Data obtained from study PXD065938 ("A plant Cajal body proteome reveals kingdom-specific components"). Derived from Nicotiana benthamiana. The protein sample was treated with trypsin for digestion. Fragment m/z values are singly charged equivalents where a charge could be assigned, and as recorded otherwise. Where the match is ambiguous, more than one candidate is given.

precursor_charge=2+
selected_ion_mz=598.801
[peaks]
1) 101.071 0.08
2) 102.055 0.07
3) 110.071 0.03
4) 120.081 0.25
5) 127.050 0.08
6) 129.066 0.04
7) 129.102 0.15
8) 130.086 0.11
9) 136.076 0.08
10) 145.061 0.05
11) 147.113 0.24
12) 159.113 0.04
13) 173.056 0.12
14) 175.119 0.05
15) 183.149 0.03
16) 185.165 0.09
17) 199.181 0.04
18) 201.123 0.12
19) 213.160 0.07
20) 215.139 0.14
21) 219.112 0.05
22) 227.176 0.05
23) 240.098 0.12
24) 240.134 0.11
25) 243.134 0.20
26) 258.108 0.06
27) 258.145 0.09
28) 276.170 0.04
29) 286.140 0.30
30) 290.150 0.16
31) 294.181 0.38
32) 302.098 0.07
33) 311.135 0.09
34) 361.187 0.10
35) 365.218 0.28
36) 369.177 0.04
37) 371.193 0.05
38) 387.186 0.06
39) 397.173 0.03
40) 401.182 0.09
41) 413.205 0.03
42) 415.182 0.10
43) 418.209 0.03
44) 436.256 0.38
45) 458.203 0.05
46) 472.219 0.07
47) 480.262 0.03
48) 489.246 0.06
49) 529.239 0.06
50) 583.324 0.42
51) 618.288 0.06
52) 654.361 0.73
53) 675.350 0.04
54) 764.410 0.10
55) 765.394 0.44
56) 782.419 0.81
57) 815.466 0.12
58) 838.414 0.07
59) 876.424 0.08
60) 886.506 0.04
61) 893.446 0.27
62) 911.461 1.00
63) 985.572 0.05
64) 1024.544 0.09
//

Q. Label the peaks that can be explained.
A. [(101.07, "Q immonium"), (102.06, "E immonium"), (120.08, "F immonium"), (129.10, "y1-H2O"), (130.09, "y1-NH3"), (145.06, "a2"), (147.11, "y1"), (173.06, "b2"), (215.14, "internal IE-CO"), (219.11, "internal AF"), (240.10, "internal EQ-H2O"), (243.13, "internal IE"), (258.11, "internal EQ"), (258.15, "a3"), (276.17, "y2-H2O"), (286.14, "b3"), (290.15, "internal AFA"), (294.18, "y2"), (361.19, "internal AFAA"), (365.22, "y3"), (371.19, "internal IEQ"), (387.19, "a4"), (397.17, "b4-H2O"), (415.18, "b4"), (418.21, "internal QAFA"), (436.26, "y4"), (583.32, "y5"), (654.36, "y6"), (765.39, "y7-NH3"), (782.42, "y7"), (893.45, "y8-H2O"), (911.46, "y8"), (1024.54, "y9")]

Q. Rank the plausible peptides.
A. GDIEQAFAAFK (99%)

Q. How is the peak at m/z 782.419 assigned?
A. Ion y7 is the peak at m/z 782.419: the last 7 residues (QAFAAFK), charge 1+.